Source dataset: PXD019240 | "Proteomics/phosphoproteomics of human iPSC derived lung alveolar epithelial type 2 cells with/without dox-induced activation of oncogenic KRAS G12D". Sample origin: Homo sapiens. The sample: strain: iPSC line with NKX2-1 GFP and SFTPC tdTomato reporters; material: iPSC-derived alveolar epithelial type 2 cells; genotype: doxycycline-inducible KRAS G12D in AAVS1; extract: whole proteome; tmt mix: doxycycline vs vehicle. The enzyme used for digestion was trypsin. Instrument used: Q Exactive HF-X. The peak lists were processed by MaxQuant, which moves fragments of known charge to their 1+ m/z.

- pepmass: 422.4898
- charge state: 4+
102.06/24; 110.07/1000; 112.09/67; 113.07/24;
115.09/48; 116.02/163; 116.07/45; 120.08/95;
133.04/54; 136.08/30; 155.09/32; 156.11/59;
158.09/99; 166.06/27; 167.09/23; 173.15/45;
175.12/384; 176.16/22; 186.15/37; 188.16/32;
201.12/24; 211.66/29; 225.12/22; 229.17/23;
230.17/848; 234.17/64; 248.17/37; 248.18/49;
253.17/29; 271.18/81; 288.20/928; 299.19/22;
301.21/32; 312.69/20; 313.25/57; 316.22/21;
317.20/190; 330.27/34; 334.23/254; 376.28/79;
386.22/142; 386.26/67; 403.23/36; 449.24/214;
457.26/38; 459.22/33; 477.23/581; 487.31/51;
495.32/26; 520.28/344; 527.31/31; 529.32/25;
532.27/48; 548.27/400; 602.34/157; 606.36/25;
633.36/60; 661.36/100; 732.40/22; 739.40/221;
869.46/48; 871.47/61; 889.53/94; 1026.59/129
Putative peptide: (+229.16)-SC(+57.02)AIHK(+229.16)EDLR
Reliability: 99%
Competing matches: none
PTMs: a TMT 6/10/11-plex tag on the N-terminus, carbamidomethylation on C2 and a TMT 6/10/11-plex tag on K6
Formula: C66[13C]8H125N19[15N]2O21S
Calculated monoisotopic mass: 1685.9289 Da
Error: +0.7 ppm
Matched intensity: 76%
Backbone bonds with an ion: 9 of 9
Source protein: BAH and coiled-coil domain-containing protein 1 (BAHCC1, Q9P281)
Location: 1902-1911
Fragment assignments:
| m/z | ion |
|---|---|
| 102.06 | E immonium |
| 110.07 | H immonium |
| 112.09 | R-NH3 immonium |
| 133.04 | C(cam) immonium |
| 158.09 | y1-NH3 |
| 175.12 | y1 |
| 230.17 | cleaved tag |
| 271.18 | y2-NH3 |
| 288.20 | y2 |
| 317.20 | b1 |
| 403.23 | y3 |
| 449.24 | a2 |
| 459.22 | b2-H2O |
| 477.23 | b2 |
| 487.31 | internal K(+229.16)E |
| 495.32 | internal HK(+229.16) |
| 520.28 | a3 |
| 532.27 | y4 |
| 548.27 | b3 |
| 602.34 | internal K(+229.16)ED |
| 633.36 | a4 |
| 661.36 | b4 |
| 739.40 | internal HK(+229.16)ED |
| 889.53 | y5 |
| 1026.59 | y6 |